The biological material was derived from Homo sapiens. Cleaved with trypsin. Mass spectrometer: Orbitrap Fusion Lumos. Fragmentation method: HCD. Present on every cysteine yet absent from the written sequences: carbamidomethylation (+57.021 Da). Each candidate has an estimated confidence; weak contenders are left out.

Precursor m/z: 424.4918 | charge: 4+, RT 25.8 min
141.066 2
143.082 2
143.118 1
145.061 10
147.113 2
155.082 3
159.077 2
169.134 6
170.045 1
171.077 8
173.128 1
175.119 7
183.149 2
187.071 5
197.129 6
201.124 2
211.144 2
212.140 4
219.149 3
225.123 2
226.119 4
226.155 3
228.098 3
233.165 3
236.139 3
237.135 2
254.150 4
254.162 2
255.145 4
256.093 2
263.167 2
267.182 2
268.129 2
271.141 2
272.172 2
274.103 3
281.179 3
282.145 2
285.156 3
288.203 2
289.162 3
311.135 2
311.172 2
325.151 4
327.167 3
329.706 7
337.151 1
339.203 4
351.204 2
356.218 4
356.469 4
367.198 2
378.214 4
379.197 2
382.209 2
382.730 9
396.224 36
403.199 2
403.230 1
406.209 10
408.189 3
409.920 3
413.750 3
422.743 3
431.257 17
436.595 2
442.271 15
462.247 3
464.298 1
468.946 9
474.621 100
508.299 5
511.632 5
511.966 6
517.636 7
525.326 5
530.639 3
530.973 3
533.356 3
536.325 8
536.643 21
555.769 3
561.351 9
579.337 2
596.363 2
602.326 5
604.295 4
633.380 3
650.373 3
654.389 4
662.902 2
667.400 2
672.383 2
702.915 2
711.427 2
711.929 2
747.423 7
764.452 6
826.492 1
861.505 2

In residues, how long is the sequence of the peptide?
Residue count: 16.

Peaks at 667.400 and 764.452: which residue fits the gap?
The separation is 97.052, consistent with proline (P) at residue mass 97.053.

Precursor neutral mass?
Computed: 1693.938 Da. Method: (m/z − 1.00728) × 4.

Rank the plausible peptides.
SGEPPRPLPPAAPRPR [confident]

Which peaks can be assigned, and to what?
175.119 -> y1, 272.172 -> y2, 525.326 -> y4, 263.167 -> y4++, 596.363 -> y5, 667.400 -> y6, 764.452 -> y7, 382.730 -> y7++, 861.505 -> y8, 431.257 -> y8++, 536.325 -> y10++, 409.920 -> y11+++, 662.902 -> y12++, 442.271 -> y12+++, 711.427 -> y13++, 474.621 -> y13+++, 356.218 -> y13++++, 517.636 -> y14+++, 536.643 -> y15+++, 145.061 -> b2, 274.103 -> b3, 254.162 -> y2-H2O, 255.145 -> y2-NH3, 508.299 -> y4-NH3, 579.337 -> y5-NH3, 650.373 -> y6-NH3, 747.423 -> y7-NH3, 422.743 -> y8-NH3++, 654.389 -> y12-NH3++, 702.915 -> y13-NH3++, 256.093 -> b3-H2O, 143.082 -> int AA, 159.077 -> int GE-CO, 183.149 -> int PL-CO, 187.071 -> int GE, 211.144 -> int PL, 464.298 -> int PRPL, 561.351 -> int PPRPL, 356.469 -> y13++++ isotope, 711.929 -> y13++ isotope